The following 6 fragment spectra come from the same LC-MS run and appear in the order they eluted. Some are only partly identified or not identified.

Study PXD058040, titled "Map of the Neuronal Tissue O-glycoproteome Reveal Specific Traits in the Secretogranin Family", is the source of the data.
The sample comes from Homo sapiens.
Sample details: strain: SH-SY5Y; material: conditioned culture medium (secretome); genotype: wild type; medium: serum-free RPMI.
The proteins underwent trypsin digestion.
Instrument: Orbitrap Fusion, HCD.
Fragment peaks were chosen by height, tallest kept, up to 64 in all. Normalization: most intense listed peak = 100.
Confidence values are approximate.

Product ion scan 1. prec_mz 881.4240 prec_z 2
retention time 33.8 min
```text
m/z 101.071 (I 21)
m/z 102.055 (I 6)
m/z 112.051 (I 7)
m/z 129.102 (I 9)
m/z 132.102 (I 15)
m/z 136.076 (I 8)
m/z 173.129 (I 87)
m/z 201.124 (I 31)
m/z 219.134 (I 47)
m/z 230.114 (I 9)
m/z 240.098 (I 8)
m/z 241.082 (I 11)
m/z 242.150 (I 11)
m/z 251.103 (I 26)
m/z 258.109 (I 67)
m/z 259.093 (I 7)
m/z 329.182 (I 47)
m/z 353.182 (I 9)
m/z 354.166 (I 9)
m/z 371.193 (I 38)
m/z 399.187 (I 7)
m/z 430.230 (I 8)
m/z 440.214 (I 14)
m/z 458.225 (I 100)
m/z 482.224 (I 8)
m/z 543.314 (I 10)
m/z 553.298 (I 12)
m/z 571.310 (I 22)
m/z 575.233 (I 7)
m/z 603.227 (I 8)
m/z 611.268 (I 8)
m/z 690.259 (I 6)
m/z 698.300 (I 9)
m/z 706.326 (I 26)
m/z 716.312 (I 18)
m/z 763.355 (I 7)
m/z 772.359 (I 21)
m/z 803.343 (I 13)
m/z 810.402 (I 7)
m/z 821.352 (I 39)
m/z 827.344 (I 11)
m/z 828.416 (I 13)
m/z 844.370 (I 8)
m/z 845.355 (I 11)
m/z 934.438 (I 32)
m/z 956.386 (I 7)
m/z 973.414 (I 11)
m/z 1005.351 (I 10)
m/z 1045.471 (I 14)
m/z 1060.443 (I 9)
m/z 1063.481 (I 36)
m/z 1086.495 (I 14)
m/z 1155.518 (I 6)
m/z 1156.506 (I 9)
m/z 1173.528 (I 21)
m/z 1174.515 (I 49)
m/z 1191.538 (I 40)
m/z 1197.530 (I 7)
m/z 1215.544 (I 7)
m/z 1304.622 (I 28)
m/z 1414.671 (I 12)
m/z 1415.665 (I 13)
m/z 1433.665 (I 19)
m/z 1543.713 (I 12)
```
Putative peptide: SIQEIQELDKDDESL
P(correct): 0.99
Other possibilities: nothing close
Modified residues: none
Precursor mass error: +1.0 ppm
Cleavages seen: 11 of 14
Protein match: Rho GDP-dissociation inhibitor 1 (ARHGDIA, P52565)
Observed mass: 1760.833 Da
Labelled peaks: 458.225: b4, 173.129: a2, 258.109: int QE, 1174.515: y10-NH3, 329.182: b3, 219.134: y2, 1191.538: y10, 821.352: y7, 371.193: int IQE, 1063.481: y9, 934.438: y8, 201.124: b2, 1304.622: y11, 706.326: y6, 571.310: b5, 1173.528: y10-H2O, 772.359: b13^2, 101.071: Imm-Q, 1433.665: y12, 132.102: y1, 440.214: b4-H2O, 1045.471: y9-H2O, 803.343: y7-H2O, 1415.665: y12-H2O, 828.416: b7, 553.298: b5-H2O, 1414.671: b12, 1543.713: b13, 242.150: int IQ, 543.314: a5, 353.182: int IQE-H2O, 230.114: int QE-CO, 430.230: a4, 240.098: int QE-H2O, 810.402: b7-H2O, 763.355: b13-H2O^2, 102.055: Imm-E

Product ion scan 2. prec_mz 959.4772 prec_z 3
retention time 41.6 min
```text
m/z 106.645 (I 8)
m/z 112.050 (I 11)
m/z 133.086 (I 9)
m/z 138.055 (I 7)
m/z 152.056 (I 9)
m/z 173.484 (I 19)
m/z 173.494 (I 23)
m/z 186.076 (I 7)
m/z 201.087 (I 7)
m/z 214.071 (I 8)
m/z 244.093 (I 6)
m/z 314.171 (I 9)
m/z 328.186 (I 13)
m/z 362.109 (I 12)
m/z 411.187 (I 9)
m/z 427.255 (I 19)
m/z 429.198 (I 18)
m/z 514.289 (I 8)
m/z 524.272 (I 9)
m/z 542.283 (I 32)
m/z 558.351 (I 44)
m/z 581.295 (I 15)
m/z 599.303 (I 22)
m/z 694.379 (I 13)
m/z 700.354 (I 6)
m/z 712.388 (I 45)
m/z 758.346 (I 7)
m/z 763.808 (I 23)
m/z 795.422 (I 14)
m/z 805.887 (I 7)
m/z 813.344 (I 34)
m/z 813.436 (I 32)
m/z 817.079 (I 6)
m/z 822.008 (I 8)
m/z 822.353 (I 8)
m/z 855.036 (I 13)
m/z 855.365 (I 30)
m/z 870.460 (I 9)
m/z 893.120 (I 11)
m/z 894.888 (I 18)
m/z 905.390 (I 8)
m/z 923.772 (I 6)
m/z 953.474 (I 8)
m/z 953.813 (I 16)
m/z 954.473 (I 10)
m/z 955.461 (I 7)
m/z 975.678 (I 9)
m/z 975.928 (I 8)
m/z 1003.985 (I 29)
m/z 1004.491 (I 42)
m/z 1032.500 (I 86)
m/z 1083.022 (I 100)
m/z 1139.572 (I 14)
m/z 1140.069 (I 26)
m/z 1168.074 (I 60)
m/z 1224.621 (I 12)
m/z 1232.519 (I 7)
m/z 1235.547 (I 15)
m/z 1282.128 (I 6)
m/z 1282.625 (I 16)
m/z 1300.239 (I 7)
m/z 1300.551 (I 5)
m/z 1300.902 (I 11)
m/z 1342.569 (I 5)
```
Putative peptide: EALDLGITGPEGIEISRPEELEAEATH
P(correct): 0.90
Other possibilities: nothing close
Modified residues: none
Precursor mass error: +0.4 ppm
Cleavages seen: 10 of 26
Protein match: Dihydropyrimidinase-related protein 5 (DPYSL5, Q9BPU6)
Observed mass: 2875.410 Da
Labelled peaks: 1083.022: y20^2, 1032.500: y19^2, 1168.074: y22^2, 712.388: b7, 1004.491: y18^2+i, 542.283: b5, 813.436: b8, 1003.985: y18^2, 1140.069: y21^2+i, 599.303: b6, 429.198: b4, 1282.625: y24^2+i, 953.813: p-H2O^3+i, 581.295: b6-H2O, 795.422: b8-H2O, 1139.572: y21^2, 694.379: b7-H2O, 1224.621: y23^2, 870.460: b9, 524.272: b5-H2O, 411.187: b4-H2O, 314.171: b3, 514.289: a5, 953.474: p-H2O^3, 955.461: y17^2, 805.887: y14^2, 201.087: b2, 1282.128: y24^2

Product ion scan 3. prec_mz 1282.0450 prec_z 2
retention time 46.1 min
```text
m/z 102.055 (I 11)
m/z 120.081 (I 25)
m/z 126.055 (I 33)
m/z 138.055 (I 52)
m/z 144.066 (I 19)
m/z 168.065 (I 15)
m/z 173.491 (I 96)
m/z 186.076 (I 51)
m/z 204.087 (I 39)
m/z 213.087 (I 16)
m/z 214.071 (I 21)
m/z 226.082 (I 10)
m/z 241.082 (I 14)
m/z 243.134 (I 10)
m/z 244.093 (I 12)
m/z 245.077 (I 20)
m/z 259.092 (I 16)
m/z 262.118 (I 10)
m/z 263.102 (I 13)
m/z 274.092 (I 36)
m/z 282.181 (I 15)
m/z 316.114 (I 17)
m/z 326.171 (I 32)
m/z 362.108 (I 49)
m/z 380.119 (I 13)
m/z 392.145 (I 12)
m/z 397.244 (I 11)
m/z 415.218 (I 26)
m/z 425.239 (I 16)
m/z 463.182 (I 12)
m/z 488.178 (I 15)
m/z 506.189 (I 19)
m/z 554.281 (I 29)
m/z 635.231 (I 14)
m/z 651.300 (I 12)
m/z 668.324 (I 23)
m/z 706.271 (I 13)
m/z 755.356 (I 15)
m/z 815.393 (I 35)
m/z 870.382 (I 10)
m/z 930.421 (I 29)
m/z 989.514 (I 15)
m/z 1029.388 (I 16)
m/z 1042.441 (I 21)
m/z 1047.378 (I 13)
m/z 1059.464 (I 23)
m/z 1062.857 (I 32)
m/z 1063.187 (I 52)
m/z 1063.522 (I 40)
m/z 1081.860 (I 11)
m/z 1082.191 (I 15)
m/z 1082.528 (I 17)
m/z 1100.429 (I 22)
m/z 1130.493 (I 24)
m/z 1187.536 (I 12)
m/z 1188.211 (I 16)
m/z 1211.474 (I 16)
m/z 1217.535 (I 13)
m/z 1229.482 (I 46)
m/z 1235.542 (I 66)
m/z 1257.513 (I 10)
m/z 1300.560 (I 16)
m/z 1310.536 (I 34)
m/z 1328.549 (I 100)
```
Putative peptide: APLATGEDDDDEVPDLVENFDEAS
P(correct): 0.90
Other possibilities: nothing close
Modified residues: none
Precursor mass error: -0.6 ppm
Cleavages seen: 6 of 23
Protein match: Transcription factor BTF3 (BTF3, P20290)
Observed mass: 2562.075 Da
Labelled peaks: 1328.549: b13, 1235.542: y11, 1229.482: b12, 1310.536: b13-H2O, 326.171: int EVP, 554.281: int PDLVE, 120.081: Imm-F, 668.324: int PDLVEN, 1100.429: b11, 506.189: int ENFD, 316.114: int DEA, 425.239: int VPDL, 1211.474: b12-H2O, 1300.560: a13, 282.181: b3, 755.356: b8, 1217.535: y11-H2O, 392.145: int FDE, 463.182: int FDEA, 102.055: Imm-E, 870.382: b9

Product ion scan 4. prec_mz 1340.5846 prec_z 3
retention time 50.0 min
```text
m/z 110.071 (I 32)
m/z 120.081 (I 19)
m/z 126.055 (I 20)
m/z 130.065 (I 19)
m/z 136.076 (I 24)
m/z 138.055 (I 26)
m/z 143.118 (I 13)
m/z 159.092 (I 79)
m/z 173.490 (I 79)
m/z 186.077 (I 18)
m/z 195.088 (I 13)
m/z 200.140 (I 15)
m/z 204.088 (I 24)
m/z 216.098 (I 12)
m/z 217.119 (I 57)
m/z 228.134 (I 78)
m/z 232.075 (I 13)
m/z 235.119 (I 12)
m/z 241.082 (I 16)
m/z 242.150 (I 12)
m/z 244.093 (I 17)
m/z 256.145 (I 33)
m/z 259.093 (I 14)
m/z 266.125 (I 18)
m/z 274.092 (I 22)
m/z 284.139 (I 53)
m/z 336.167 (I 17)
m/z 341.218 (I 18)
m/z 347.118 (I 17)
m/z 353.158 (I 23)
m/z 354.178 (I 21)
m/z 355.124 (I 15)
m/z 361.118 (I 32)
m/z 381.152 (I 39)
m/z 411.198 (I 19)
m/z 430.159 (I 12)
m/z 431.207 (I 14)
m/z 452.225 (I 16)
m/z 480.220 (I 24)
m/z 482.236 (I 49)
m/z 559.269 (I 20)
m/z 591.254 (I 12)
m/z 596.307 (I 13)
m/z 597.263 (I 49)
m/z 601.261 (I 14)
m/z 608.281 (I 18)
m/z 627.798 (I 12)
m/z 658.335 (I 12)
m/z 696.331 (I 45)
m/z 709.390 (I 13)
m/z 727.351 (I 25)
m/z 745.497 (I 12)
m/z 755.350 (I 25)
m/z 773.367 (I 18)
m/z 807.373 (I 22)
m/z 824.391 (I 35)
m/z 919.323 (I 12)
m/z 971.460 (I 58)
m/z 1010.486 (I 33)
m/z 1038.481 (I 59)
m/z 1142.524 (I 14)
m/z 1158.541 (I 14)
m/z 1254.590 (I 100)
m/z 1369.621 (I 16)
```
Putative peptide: LNIQSGLEDGDLYDGAWC(cam)AEEQDADPWFQVDAGHPT
P(correct): 0.90
Other possibilities: nothing close
Modified residues: carbamidomethylation on C18
Precursor mass error: +2.3 ppm
Cleavages seen: 13 of 35
Protein match: Probable carboxypeptidase X1 (CPXM1, Q96SM3)
Observed mass: 4018.732 Da
Labelled peaks: 1254.590: y11, 159.092: Imm-W, 228.134: b2, 971.460: y9, 217.119: y2, 284.139: int PW, 597.263: y6, 482.236: y5, 696.331: y7, 381.152: int DAGH, 824.391: y8, 1010.486: b10-NH3, 256.145: int PW-CO, 110.071: Imm-H, 361.118: int C(cam)AE, 136.076: Imm-Y, 354.178: y3, 559.269: int PWFQ, 120.081: Imm-F, 411.198: y4, 773.367: int PWFQVD, 266.125: int AGH, 341.218: b3, 336.167: y3-H2O, 347.118: int WC(cam), 244.093: int QD, 1369.621: y12, 241.082: int EE-H2O, 200.140: a2, 1142.524: b11, 259.093: int EE, 431.207: int PWF, 195.088: int GH, 596.307: b6-NH3, 709.390: b7-NH3, 232.075: int C(cam)A, 430.159: int QDAD, 658.335: int PWFQV, 235.119: int HP, 242.150: int IQ, 216.098: int QS, 627.798: y11^2

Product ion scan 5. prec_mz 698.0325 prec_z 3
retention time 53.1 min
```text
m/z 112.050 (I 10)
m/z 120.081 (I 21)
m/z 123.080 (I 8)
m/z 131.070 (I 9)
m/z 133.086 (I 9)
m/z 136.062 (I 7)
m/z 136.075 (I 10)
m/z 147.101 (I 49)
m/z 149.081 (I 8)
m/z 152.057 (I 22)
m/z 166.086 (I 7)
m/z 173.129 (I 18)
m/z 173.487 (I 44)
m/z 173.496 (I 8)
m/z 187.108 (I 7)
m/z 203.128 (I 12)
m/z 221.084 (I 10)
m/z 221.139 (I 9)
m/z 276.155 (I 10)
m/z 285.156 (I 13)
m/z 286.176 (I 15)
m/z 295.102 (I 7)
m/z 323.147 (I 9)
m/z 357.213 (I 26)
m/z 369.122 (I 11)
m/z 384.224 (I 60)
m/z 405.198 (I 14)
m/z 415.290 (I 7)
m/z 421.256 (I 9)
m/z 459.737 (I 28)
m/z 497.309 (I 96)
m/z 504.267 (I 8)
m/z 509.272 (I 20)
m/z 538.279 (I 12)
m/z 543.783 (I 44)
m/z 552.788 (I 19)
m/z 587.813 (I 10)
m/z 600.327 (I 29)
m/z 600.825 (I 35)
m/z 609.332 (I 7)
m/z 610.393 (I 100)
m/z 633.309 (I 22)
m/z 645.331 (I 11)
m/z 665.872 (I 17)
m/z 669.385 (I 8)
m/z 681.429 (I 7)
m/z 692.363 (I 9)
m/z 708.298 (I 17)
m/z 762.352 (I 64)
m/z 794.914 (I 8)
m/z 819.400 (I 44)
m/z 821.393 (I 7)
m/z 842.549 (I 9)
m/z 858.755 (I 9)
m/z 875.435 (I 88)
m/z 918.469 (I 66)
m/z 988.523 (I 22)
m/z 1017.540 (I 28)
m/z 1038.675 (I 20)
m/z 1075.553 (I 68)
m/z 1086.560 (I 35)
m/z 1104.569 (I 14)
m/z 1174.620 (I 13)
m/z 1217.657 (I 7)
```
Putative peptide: LH(cam)LPADDVVSIIEEVEEK
P(correct): 0.60
Other possibilities: nothing close
Observed mass: 2091.076 Da
Labelled peaks: 875.435: y7, 1075.553: y9, 918.469: b8, 762.352: y6, 543.783: b10-H2O^2, 819.400: b7, 600.825: b11-H2O^2+i, 1086.560: b10-H2O, 600.327: b11-H2O^2, 459.737: b8^2, 1017.540: b9, 988.523: y8, 633.309: y5, 509.272: b9^2, 552.788: b10^2, 665.872: b12^2, 286.176: int VVS, 1104.569: b10, 405.198: y3, 1174.620: y10, 538.279: y9^2, 276.155: y2, 587.813: y10^2, 692.363: p-NH3^3, 421.256: b3, 504.267: y4, 794.914: b14^2, 609.332: b11^2, 1217.657: b11, 187.108: int VS

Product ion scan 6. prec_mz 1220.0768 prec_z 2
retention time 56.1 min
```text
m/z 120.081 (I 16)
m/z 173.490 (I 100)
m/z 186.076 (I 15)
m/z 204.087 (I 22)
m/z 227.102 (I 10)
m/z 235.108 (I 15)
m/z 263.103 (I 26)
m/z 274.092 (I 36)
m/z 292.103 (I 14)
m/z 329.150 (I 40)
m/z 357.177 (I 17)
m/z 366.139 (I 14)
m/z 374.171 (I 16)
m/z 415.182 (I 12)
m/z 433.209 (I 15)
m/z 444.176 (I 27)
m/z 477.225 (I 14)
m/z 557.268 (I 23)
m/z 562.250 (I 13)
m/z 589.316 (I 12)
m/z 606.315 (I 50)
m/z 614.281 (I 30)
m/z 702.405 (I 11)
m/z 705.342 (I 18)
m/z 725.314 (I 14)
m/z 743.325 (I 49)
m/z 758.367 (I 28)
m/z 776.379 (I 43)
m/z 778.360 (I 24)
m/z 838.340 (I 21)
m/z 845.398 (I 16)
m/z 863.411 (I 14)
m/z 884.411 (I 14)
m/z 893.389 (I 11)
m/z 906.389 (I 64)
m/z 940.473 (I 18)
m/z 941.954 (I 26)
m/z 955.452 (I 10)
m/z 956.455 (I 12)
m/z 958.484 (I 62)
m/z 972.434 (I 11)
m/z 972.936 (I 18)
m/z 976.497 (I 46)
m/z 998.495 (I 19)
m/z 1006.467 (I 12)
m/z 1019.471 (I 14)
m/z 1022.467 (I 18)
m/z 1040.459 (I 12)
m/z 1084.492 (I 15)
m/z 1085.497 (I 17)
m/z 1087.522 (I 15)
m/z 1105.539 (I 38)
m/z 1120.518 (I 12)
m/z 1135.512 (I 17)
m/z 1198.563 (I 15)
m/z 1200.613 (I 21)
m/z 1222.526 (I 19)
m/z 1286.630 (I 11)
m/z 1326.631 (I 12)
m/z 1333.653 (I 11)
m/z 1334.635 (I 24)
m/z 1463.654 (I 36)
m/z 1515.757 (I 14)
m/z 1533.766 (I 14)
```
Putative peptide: TLSSSTQASIEIDSLYEGIDFY
P(correct): 0.99
Other possibilities: nothing close
Modified residues: none
Precursor mass error: +0.6 ppm
Cleavages seen: 12 of 21
Protein match: Heat shock cognate 71 kDa protein (HSPA8, P11142)
Observed mass: 2438.139 Da
Labelled peaks: 906.389: y7, 958.484: b10-H2O, 743.325: y6, 976.497: b10, 776.379: b8, 329.150: y2, 1105.539: b11, 1463.654: y12, 614.281: y5, 758.367: b8-H2O, 444.176: y3, 263.103: int DF, 1200.613: b12-H2O, 705.342: b7, 845.398: b9-H2O, 120.081: Imm-F, 1087.522: b11-H2O, 235.108: int DF-CO, 433.209: int GIDF, 1515.757: b15-H2O, 863.411: b9, 1019.471: y8, 725.314: y6-H2O, 1533.766: b15, 415.182: int EGID, 1333.653: b13